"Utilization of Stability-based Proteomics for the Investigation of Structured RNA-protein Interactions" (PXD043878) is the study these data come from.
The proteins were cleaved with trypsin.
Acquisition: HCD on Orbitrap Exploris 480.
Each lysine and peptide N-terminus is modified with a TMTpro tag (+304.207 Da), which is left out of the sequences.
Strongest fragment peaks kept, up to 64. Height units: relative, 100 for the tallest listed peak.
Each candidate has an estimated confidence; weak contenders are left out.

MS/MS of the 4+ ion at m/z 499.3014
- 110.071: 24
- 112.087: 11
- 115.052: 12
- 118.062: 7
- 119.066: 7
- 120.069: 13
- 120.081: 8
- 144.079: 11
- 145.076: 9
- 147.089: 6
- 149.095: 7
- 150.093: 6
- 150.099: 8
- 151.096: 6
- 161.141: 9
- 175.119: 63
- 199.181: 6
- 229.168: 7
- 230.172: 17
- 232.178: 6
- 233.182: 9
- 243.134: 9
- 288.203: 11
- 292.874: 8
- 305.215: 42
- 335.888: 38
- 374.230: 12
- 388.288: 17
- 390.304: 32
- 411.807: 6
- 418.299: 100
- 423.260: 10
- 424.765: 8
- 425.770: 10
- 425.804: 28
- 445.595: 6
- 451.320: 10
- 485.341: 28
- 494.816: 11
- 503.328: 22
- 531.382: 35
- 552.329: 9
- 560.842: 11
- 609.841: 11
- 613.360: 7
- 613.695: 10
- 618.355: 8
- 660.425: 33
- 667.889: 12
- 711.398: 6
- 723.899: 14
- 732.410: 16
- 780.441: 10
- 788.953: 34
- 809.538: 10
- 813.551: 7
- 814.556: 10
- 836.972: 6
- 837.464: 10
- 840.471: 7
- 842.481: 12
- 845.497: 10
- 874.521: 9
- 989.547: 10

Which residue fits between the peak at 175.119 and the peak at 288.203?
That is a gap of 113.084, so it matches leucine or isoleucine (L/I) (residue mass 113.084).

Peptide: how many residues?
It has 11 residues.

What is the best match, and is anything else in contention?
LIEVDDERKLR
Confidence: secure, 99%

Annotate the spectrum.
b1 418.299, y1 175.119, intact tag 305.215, y5(3+) 335.888, b2 531.382, y10(2+) 788.953, b3 660.425, a1 390.304, y5(2+) 503.328, y9(2+) 732.410, y9-NH3(2+) 723.899, y8(2+) 667.889, y6(3+) 374.230, immonium R-NH3 112.087, y6(2+) 560.842, y2 288.203, y5-NH3(2+) 494.816, y7-NH3(2+) 609.841, b6 989.547, y10-NH3(2+) 780.441, int(IE) 243.134, b5 874.521, y6-NH3(2+) 552.329, y7(2+) 618.355, y4(3+) 292.874, y8(3+) 445.595

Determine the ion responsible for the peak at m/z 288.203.
Ion: y2. m/z: 288.203. Corresponds to the last 2 residues (LR), charge 1+.

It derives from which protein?
Small ribosomal subunit protein eS6 (RPS6, P62753), residues 15 to 25.